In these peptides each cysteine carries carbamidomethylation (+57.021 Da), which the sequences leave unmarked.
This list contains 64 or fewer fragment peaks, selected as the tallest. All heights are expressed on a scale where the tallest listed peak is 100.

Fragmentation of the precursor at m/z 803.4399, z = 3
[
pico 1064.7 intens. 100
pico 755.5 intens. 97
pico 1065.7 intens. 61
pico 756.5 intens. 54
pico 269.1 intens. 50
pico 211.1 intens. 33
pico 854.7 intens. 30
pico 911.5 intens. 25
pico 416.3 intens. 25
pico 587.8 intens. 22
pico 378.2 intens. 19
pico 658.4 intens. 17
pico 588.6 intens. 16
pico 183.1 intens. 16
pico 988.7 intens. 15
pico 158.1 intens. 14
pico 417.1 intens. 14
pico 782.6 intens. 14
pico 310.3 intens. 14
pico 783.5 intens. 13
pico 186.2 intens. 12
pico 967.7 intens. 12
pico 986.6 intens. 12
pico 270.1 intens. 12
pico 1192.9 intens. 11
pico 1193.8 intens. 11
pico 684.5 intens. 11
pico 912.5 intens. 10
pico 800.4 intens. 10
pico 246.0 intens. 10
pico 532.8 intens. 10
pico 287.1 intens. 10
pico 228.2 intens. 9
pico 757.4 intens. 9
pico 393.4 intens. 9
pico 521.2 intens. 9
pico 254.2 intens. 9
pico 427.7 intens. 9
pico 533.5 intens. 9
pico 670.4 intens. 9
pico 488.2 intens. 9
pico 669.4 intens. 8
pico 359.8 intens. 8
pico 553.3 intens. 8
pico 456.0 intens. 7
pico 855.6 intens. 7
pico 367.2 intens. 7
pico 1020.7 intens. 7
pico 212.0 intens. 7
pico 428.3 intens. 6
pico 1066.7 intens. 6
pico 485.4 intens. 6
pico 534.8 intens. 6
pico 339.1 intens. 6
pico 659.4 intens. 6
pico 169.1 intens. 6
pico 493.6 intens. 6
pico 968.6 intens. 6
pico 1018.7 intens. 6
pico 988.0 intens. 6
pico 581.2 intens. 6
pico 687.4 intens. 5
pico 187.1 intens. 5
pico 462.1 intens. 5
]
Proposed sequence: NATFPGVIGEMVQPIVPAVLEAR 99%
Intensity explained: 56%
Cleavages seen: 13 of 22
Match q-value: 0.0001
Residues whose order the peaks leave open: N1-A2, F4-V7, G9-E10, M11-V12, A18-V19, L20-E21, A22-R23
Labelled peaks: b2-NH3 at 169.1, b2 at 186.2, y2-H2O at 228.2, y2 at 246.0, b3 at 287.1, b4-H2O at 416.3, y4 at 488.2, y6 at 658.4, y6 13C at 659.4, b7-H2O at 669.4, b7-NH3 at 670.4, b7 at 687.4, y7 at 755.5, y7 13C at 756.5, b8-H2O at 782.6, b8 at 800.4, y8 at 854.7, y8 13C at 855.6, y17²⁺ or b18²⁺ at 911.5, y9 at 967.7, b10 at 986.6, y10 at 1064.7, y10 13C at 1065.7, y11 at 1192.9, y11 13C at 1193.8

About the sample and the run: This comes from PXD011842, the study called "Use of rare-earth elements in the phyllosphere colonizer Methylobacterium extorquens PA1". The sample derives from Methylorubrum extorquens PA1. Recorded for this sample: strain: PA1; material: bacterial cells. The digesting enzyme was trypsin. The instrument was Orbitrap Fusion, and the fragmentation method was HCD. Low-resolution MS/MS; allow 0.5 m/z on fragment masses.